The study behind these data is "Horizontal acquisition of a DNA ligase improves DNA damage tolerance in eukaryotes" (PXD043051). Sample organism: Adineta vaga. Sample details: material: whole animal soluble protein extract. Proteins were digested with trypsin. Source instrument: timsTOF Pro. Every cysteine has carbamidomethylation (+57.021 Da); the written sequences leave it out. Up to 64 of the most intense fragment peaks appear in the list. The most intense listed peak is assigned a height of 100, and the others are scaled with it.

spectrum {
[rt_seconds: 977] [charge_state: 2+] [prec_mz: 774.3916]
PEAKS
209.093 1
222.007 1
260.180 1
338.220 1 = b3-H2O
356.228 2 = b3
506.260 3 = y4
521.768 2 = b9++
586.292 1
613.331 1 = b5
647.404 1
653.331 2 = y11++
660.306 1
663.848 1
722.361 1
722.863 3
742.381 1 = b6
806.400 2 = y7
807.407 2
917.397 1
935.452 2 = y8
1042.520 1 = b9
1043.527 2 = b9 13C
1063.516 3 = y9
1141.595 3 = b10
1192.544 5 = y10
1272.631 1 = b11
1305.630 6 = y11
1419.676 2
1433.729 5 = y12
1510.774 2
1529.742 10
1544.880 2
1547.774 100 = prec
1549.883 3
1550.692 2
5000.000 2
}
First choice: NKLEQEGKDVMEK
Conf.: almost certain, 99%
Lower-ranked matches: none
PTMs: none
Formula: C64H110N18O24S
Monoisotopic mass: 1546.7661 Da
Explained intensity: 79%
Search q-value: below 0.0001
Observed mass: 1546.769 Da